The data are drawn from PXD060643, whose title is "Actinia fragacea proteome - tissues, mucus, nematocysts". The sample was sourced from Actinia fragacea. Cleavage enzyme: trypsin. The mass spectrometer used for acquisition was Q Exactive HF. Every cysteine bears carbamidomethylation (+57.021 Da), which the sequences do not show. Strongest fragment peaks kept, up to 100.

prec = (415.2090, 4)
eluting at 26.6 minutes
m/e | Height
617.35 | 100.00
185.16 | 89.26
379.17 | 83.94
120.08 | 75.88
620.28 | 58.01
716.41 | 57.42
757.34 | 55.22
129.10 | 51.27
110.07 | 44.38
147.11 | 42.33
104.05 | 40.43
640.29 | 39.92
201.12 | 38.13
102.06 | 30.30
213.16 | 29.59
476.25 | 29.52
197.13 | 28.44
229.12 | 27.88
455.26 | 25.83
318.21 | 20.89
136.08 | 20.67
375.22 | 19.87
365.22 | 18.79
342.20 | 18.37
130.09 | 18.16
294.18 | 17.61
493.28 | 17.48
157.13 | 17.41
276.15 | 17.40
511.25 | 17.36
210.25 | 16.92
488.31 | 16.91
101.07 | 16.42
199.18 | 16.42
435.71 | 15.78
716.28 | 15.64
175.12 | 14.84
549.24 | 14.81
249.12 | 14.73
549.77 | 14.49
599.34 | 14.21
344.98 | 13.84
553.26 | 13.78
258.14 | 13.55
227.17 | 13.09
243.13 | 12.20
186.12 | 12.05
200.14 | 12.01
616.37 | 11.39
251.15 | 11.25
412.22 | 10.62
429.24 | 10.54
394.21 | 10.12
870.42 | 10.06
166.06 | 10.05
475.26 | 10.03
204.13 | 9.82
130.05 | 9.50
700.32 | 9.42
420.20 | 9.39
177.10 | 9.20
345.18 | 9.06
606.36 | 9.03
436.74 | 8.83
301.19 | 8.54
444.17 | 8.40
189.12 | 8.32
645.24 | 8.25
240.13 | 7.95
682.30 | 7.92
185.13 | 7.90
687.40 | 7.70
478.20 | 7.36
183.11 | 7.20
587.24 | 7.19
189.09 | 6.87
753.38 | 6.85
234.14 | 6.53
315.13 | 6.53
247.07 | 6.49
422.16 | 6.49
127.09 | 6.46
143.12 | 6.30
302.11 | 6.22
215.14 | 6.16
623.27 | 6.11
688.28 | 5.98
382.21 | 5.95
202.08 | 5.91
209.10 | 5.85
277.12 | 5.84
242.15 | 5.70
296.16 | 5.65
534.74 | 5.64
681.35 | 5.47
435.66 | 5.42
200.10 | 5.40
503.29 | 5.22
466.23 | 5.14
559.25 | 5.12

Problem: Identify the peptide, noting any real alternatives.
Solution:
- KATQMDIIHAENMR - 0.99

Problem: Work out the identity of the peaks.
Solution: immonium Q 101.07, immonium E 102.06, immonium M 104.05, immonium H 110.07, y1 175.12, b2-NH3 183.11, b2 200.14, b3 301.19, internal AEN 315.13, internal DII 342.20, y6^2+ 379.17, b4-NH3 412.22, y3 420.20, b4 429.24, y7^2+ 435.71, y4 549.24, y9^2+ 549.77, y5 620.28, y6 757.34, y7 870.42

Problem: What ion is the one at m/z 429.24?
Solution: Assignment for m/z 429.24: b4, i.e. the first 4 residues (KATQ), charge 1+.

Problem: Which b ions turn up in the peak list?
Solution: b2, b3 and b4.

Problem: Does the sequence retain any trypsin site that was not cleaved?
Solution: The number of missed sites is 1: after K1.

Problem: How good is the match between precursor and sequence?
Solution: Expected m/z 415.2092; deviation -0.4 ppm.